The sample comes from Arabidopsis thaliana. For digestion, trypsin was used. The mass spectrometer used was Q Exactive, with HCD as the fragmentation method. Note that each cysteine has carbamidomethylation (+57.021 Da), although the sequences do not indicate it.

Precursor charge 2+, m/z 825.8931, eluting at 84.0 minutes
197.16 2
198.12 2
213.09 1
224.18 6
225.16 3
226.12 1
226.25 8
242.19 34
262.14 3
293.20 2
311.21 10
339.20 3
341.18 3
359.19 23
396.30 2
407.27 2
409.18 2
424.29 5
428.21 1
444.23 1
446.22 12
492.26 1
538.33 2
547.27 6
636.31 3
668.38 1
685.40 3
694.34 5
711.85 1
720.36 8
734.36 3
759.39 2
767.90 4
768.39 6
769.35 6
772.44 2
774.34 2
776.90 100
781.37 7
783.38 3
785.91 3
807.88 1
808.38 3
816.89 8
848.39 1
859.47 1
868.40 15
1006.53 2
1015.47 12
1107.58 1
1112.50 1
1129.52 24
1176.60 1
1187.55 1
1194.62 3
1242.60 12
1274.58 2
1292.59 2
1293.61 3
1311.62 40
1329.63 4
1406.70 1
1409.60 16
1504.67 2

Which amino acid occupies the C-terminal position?
The residue is lysine (K).

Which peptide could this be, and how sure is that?
1) LKS(ph)INFSSFTSPDK (near certain)

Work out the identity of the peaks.
213.09 internal-PD; 224.18 b2-H2O; 225.16 b2-NH3; 242.19 b2; 262.14 y2; 311.21 b3-H3PO4; 341.18 y3-H2O; 359.19 y3; 409.18 b3; 424.29 b4-H3PO4; 428.21 y4-H2O; 446.22 y4; 538.33 b5-H3PO4; 547.27 y5; 636.31 b5; 685.40 b6-H3PO4; 694.34 y6; 720.36 y13-H3PO4 2+; 769.35 y13 2+; 772.44 b7-H3PO4; 776.90 precursor-H3PO4 2+; 781.37 y7; 783.38 b6; 816.89 precursor-H2O 2+; 859.47 b8-H3PO4; 868.40 y8; 1006.53 b9-H3PO4; 1015.47 y9; 1107.58 b10-H3PO4; 1129.52 y10; 1187.55 b10-H2O; 1194.62 b11-H3PO4; 1242.60 y11; 1274.58 b11-H2O; 1292.59 b11; 1311.62 y12-H3PO4; 1406.70 b13-H3PO4; 1409.60 y12; 1504.67 b13

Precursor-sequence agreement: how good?
Expected m/z 825.8924; deviation +0.9 ppm.